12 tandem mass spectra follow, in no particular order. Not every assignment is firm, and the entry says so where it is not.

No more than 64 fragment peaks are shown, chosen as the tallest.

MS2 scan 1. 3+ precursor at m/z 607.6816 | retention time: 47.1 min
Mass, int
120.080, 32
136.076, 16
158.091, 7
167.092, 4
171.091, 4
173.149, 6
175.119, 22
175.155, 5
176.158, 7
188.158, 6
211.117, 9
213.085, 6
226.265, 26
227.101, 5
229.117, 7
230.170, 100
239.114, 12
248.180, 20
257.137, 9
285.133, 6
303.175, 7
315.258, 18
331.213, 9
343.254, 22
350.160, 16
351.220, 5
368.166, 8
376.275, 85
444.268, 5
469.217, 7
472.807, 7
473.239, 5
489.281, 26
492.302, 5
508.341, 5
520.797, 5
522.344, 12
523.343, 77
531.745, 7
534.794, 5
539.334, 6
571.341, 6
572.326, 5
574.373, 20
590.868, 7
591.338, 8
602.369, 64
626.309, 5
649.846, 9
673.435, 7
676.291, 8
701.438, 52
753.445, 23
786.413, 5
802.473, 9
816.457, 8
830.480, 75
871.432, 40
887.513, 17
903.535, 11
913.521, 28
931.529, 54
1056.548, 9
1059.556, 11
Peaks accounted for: 376.275 = y1 +K[+229.1629]; 523.343 = y2 +F; 753.445 = y4 +FT[-18.0106]; 331.213 = b1 +[+229.1629]-T; 489.281 = b3 +TG; 602.369 = b4 +I; 701.438 = b5 +V; 830.480 = b6 +E; 931.529 = b7 +T; 534.794 = b8 2+ +H; 649.846 = b10 2+ +FT[-18.0106]; 913.521 = b7-H2O; 574.373 = a4; 903.535 = a7; 211.117 = internal-TH-CO; 229.117 = internal-VE; 239.114 = internal-TH; 257.137 = internal-HF-CO; 285.133 = internal-HF; 469.217 = internal-THFT[-18.0106]; 120.080 = immonium F; 230.170 = intact tag
Suggested sequence: [+229.1629]-TTGIVETHFT[-18.0106]FK[+229.1629]
Confidence: highly likely
Chemical formula: C80[13C]8H135N17[15N]2O22 | Calculated mass: 1820.0238 Da | Explained intensity: 64% | Order taken from the database: T2-G3, F9-T10

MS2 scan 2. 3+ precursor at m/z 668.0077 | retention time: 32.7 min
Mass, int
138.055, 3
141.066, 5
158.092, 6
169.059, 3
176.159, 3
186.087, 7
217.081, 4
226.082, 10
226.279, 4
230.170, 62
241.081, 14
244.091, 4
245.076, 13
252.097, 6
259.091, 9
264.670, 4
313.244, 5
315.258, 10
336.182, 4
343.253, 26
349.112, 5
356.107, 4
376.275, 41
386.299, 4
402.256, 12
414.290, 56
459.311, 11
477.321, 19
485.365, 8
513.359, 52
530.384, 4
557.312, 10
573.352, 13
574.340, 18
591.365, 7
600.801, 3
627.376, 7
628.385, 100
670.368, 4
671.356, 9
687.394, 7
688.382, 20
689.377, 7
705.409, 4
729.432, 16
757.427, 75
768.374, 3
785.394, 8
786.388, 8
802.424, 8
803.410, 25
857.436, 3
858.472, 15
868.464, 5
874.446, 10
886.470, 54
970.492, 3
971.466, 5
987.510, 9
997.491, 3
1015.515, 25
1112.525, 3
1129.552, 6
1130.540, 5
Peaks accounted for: nothing assigned
Suggested sequence: no confident match

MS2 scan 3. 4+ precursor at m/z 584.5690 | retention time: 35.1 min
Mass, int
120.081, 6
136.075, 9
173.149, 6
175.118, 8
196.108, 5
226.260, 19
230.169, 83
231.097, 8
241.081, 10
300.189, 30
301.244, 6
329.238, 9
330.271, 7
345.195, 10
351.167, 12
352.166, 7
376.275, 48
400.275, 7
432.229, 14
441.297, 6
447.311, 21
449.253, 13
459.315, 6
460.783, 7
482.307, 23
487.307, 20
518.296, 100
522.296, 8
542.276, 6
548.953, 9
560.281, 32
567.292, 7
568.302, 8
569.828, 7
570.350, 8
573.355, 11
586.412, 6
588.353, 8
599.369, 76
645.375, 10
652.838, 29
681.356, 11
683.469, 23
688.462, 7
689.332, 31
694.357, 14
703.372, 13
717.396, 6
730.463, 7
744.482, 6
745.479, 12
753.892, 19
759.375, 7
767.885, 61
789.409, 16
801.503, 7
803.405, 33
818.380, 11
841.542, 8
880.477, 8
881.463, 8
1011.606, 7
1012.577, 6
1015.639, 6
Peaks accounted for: 376.275 = y1 +K[+229.1629]; 447.311 = y2 +A; 730.463 = y5 +LT[-18.0106]S; 801.503 = y6 +A; 345.195 = b1 +[+229.1629]-D; 432.229 = b2 +S; 560.281 = b3 +Q; 689.332 = b4 +E; 818.380 = b5 +E; 652.838 = b7 2+ +EK[+229.1629]; 703.372 = b8 2+ +T; 767.885 = b9 2+ +E; 803.405 = b10 2+ +A; 599.369 = y4-H2O; 300.189 = y4-H2O 2+; 542.276 = b3-H2O; 694.357 = b8-H2O 2+; 759.375 = b9-NH3 2+; 231.097 = internal-TE; 459.315 = internal-K[+229.1629]T; 487.307 = internal-EK[+229.1629]; 588.353 = internal-EK[+229.1629]T; 717.396 = internal-EEK[+229.1629]T; 230.169 = intact tag
Suggested sequence: [+229.1629]-DSQEEEK[+229.1629]TEALT[-18.0106]SAK[+229.1629]
Confidence: about even
Other contenders: [+229.1629]-DSQEEEK[+229.1629]TEALTS[-18.0106]AK[+229.1629] (about even)

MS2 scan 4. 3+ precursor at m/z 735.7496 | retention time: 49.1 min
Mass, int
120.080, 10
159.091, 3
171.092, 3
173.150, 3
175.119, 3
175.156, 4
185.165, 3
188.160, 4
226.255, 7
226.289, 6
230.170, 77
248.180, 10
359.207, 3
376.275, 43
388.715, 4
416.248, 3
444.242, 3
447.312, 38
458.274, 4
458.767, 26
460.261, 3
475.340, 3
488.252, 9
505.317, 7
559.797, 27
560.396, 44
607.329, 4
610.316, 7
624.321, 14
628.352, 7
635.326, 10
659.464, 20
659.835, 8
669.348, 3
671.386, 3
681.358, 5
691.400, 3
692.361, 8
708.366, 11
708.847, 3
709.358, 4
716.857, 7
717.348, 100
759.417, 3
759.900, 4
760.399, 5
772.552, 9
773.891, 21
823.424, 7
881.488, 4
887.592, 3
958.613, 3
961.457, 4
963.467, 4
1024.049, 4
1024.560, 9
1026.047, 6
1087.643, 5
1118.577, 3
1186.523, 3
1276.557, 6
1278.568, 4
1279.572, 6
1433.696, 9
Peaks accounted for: nothing assigned
Suggested sequence: unidentified

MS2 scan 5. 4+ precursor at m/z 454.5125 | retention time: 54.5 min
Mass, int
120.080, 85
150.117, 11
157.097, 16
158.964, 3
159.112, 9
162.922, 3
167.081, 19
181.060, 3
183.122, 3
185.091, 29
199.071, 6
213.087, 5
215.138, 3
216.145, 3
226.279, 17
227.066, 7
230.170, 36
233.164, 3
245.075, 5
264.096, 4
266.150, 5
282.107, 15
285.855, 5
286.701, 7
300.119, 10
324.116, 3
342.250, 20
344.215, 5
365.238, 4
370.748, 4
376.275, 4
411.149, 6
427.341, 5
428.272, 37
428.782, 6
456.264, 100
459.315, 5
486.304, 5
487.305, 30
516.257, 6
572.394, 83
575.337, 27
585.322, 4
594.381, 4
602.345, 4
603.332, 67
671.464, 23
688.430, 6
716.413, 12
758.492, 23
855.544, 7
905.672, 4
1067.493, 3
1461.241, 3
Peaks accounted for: 376.275 = y1 +K[+229.1629]; 459.315 = y2 +T[-18.0106]; 572.394 = y3 +L; 286.701 = y3 2+; 671.464 = y4 +V; 758.492 = y5 +S; 855.544 = y6 +P; 428.272 = y6 2+; 456.264 = b2 +[+229.1629]-PE; 603.332 = b3 +F; 716.413 = b4 +L; 370.748 = y5-H2O 2+; 585.322 = b3-H2O; 575.337 = a3; 157.097 = internal-PS-CO; 167.081 = internal-PS-H2O; 185.091 = internal-PS; 213.087 = internal-DP; 227.066 = internal-ED-H2O; 245.075 = internal-ED; 282.107 = internal-DPS-H2O; 300.119 = internal-DPS; 120.080 = immonium F; 230.170 = intact tag
Suggested sequence: [+229.1629]-PEFLEDPSVLT[-18.0106]K[+229.1629]
Confidence: highly likely
Chemical formula: C79[13C]8H137N15[15N]2O24 | Calculated mass: 1814.0231 Da | Explained intensity: 77% | Order taken from the database: P1-E2, E5-D6

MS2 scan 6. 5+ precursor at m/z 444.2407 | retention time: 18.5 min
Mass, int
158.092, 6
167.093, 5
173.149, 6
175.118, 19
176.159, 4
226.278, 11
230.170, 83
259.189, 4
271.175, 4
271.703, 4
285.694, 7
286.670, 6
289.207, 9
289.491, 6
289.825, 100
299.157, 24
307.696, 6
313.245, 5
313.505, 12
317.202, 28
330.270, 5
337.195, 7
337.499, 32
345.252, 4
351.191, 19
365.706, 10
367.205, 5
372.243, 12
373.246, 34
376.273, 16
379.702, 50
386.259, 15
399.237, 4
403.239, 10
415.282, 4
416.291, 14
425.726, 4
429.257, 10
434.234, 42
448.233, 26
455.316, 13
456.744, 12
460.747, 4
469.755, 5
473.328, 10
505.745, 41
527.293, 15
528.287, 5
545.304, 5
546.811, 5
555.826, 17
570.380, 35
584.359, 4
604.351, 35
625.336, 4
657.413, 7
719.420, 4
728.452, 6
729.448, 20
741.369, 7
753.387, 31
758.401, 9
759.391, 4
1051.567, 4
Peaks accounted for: 175.118 = y1 +R; 545.304 = y4 +EQL; 753.387 = y6 +E[-18.0106]P; 555.826 = y7 2+ +K[+229.1629]; 604.351 = y8 2+ +P; 403.239 = y8 3+; 286.670 = b3 2+ +[+229.1629]-RGE; 351.191 = b4 2+ +E; 758.401 = b5 +G; 379.702 = b5 2+; 448.233 = b6 2+ +H; 299.157 = b6 3+; 505.745 = b7 2+ +D; 337.499 = b7 3+; 158.092 = y1-NH3; 271.175 = y2-NH3; 399.237 = y3-NH3; 527.293 = y4-H2O; 625.336 = y5-NH3; 741.369 = b5-NH3; 230.170 = intact tag
Suggested sequence: [+229.1629]-RGEEGHDPK[+229.1629]E[-18.0106]PEQLR
Confidence: highly likely
Chemical formula: C89[13C]8H155N27[15N]2O30 | Calculated mass: 2216.1704 Da | Explained intensity: 46% | Order taken from the database: R1-E3, E10-P11, E12-L14

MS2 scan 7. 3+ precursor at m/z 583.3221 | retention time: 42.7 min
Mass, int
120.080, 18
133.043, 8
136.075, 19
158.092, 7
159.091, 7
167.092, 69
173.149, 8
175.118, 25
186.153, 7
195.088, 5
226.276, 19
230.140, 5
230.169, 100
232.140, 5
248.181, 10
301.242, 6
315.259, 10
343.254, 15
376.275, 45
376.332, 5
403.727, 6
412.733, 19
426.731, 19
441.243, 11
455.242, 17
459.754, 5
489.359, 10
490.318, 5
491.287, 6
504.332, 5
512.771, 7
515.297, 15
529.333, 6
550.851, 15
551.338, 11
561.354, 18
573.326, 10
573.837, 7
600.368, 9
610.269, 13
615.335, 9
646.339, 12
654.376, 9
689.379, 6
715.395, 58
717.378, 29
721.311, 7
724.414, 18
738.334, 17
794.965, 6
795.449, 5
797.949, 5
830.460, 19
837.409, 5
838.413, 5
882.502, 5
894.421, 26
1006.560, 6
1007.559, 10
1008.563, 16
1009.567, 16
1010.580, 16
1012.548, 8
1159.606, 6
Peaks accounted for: 376.275 = y1 +K[+229.1629]; 490.318 = y2 +N; 561.354 = y3 +A; 724.414 = y4 +Y; 459.754 = y5 2+ +H[+57.0215]; 515.297 = b3 +[+229.1629]-VAD; 646.339 = b4 +M; 717.378 = b5 +A; 830.460 = b6 +L; 512.771 = b7 2+ +H[+57.0215]; 301.242 = a1; 689.379 = a5; 136.075 = immonium Y; 230.169 = intact tag
Suggested sequence: [+229.1629]-VADMALH[+57.0215]YANK[+229.1629]
Confidence: highly likely
Chemical formula: C72[13C]8H128N18[15N]2O21S | Calculated mass: 1746.9493 Da | Explained intensity: 33% | Order taken from the database: V1-D3

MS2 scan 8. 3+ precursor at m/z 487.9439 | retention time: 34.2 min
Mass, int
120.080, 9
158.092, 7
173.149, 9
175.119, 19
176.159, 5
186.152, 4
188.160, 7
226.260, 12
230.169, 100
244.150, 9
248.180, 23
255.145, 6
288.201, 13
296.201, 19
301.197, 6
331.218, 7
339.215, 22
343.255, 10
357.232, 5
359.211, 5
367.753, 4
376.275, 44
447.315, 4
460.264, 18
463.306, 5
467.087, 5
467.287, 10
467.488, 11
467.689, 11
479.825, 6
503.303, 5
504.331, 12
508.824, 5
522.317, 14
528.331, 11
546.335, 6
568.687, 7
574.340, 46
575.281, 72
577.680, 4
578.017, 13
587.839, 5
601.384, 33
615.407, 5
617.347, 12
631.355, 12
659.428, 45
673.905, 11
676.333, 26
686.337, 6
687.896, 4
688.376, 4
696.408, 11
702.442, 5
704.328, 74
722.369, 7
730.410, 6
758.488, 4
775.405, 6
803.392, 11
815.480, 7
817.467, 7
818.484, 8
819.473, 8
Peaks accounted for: 376.275 = y1 +K[+229.1629]; 463.306 = y2 +S; 546.335 = y3 +T[-18.0106]; 659.428 = y4 +L; 758.488 = y5 +V; 331.218 = b1 +[+229.1629]-T; 460.264 = b2 +E; 575.281 = b3 +D; 704.328 = b4 +E; 803.392 = b5 +V; 528.331 = y3-H2O; 676.333 = a4; 775.405 = a5; 230.169 = intact tag
Suggested sequence: [+229.1629]-TEDEVLT[-18.0106]SK[+229.1629]
Confidence: highly likely
Chemical formula: C58[13C]8H110N12[15N]2O22 | Calculated mass: 1460.8128 Da | Explained intensity: 46% | Order taken from the database: none

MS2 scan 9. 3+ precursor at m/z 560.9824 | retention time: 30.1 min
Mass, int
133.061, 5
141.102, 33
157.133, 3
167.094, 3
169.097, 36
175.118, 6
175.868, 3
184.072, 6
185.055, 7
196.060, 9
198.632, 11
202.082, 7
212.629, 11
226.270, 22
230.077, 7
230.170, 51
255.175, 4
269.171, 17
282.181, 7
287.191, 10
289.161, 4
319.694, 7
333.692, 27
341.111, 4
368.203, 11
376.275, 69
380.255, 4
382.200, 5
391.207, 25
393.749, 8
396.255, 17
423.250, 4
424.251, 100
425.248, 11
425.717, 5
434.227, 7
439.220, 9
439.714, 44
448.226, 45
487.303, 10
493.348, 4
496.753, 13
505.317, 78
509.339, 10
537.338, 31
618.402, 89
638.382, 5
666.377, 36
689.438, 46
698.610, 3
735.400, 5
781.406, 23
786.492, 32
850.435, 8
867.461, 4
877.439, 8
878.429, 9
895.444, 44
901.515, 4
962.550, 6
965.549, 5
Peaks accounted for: 376.275 = y1 +K[+229.1629]; 505.317 = y2 +E; 618.402 = y3 +L; 689.438 = y4 +A; 786.492 = y5 +P; 393.749 = y5 2+; 287.191 = b1 +[+229.1629]-G; 424.251 = b2 +H; 212.629 = b2 2+; 537.338 = b3 +L; 269.171 = b3 2+; 666.377 = b4 +E; 333.692 = b4 2+; 781.406 = b5 +N[+0.9840]; 391.207 = b5 2+; 895.444 = b6 +N; 448.226 = b6 2+; 496.753 = b7 2+ +P; 487.303 = y2-H2O; 382.200 = b5-H2O 2+; 877.439 = b6-H2O; 439.220 = b6-H2O 2+; 439.714 = b6-NH3 2+; 396.255 = a2; 509.339 = a3; 638.382 = a4; 141.102 = internal-PA-CO; 169.097 = internal-PA; 202.082 = internal-N[+0.9840]N-CO; 230.077 = internal-N[+0.9840]N; 282.181 = internal-PAL; 230.170 = intact tag
Suggested sequence: [+229.1629]-GHLEN[+0.9840]NPALEK[+229.1629]
Confidence: almost certain
Chemical formula: C68[13C]8H123N17[15N]2O23 | Calculated mass: 1679.9248 Da | Explained intensity: 84% | Order taken from the database: none

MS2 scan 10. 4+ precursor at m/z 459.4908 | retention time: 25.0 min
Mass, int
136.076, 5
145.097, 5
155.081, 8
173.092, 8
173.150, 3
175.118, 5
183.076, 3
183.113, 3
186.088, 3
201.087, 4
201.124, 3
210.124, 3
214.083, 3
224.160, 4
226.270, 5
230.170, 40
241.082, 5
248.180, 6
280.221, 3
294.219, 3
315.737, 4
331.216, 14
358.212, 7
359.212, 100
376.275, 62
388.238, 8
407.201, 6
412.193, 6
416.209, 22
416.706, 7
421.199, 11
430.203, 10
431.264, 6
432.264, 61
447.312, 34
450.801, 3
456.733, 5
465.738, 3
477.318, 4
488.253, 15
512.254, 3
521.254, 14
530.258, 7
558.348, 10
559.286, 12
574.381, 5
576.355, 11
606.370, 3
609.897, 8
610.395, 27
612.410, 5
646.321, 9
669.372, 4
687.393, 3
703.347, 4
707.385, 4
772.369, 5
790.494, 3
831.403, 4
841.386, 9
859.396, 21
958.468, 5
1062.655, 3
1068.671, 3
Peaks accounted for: nothing assigned
Suggested sequence: no peptide assigned

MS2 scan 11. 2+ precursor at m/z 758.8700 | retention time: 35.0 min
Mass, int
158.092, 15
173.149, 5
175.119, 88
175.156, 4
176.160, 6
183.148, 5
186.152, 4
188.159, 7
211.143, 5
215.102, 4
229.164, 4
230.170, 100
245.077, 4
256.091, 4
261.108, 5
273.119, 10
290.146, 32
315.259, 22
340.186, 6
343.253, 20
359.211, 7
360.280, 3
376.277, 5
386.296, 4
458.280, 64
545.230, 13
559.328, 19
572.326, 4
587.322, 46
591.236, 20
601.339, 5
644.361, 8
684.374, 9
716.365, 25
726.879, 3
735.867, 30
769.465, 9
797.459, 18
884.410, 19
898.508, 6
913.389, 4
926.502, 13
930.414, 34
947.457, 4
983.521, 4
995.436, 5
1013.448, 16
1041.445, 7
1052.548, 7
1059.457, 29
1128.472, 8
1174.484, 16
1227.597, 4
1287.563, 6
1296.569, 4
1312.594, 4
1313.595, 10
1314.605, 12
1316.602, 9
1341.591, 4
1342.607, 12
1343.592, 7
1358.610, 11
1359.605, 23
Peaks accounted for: 175.119 = y1 +R; 290.146 = y2 +D; 591.236 = y5 +GS[+27.9949]E; 930.414 = y8 +PLE; 1059.457 = y9 +E; 1174.484 = y10 +D; 343.253 = b1 +[+229.1629]-I; 458.280 = b2 +D; 587.322 = b3 +E; 684.374 = b4 +P; 797.459 = b5 +L; 926.502 = b6 +E; 983.521 = b7 +G; 1227.597 = b9 +S[+27.9949]E; 1342.607 = b10 +D; 158.092 = y1-NH3; 273.119 = y2-NH3; 913.389 = y8-NH3; 1041.445 = y9-H2O; 315.259 = a1; 559.328 = a3; 769.465 = a5; 898.508 = a6; 183.148 = internal-PL-CO; 211.143 = internal-PL; 245.077 = internal-DE; 340.186 = internal-EPL; 230.170 = intact tag
Suggested sequence: [+229.1629]-IDEPLEGS[+27.9949]EDR
Confidence: highly likely
Chemical formula: C60[13C]4H102N15[15N]O26 | Calculated mass: 1515.7256 Da | Explained intensity: 67% | Order taken from the database: S8-E9

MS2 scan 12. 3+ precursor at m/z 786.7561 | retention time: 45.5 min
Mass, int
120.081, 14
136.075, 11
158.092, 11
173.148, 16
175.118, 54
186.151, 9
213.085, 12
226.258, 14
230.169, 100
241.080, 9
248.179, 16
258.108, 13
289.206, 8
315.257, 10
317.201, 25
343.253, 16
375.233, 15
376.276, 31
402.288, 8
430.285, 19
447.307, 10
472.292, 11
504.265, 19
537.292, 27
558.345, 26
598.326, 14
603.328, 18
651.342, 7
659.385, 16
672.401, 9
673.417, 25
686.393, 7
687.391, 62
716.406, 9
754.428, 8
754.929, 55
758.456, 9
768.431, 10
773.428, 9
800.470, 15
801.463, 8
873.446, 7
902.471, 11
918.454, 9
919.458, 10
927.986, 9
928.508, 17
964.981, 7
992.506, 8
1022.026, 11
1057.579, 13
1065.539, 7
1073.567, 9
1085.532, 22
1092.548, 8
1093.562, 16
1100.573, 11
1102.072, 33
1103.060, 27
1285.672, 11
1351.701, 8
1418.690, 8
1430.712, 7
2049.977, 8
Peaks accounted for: 175.118 = y1 +R; 375.233 = y3 +SL; 1073.567 = y7; 537.292 = y7 2+; 651.342 = y9 2+ +LD; 1430.712 = y10 +E; 964.981 = y14 2+; 317.201 = b1 +[+229.1629]-S; 430.285 = b2 +I; 558.345 = b3 +Q; 687.391 = b4 +E; 800.470 = b5 +I; 1057.579 = b7 +QE; 1285.672 = b9 +LD; 927.986 = b12 2+ +K[+229.1629]DD[-18.0106]; 992.506 = b13 2+ +E; 158.092 = y1-NH3; 289.206 = a1; 402.288 = a2; 659.385 = a4; 230.169 = intact tag
Suggested sequence: [+229.1629]-SIQEIQELDK[+229.1629]DD[-18.0106]ESLR
Confidence: about even
Other contenders: [+229.1629]-SIQEIQELDK[+229.1629]D[-18.0106]DESLR (about even); [+229.1629]-SIQEIQELDK[+229.1629]DDE[-18.0106]SLR (less likely)

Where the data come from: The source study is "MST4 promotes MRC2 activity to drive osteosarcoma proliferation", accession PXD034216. The sample derives from Homo sapiens. Sample conditions: strain: SaOS-2; material: osteosarcoma cells; tmt mix: MST4 overexpression and empty vector control, three replicates each. Digested with trypsin. The measurements used Orbitrap Fusion as the mass spectrometer and HCD for fragmentation.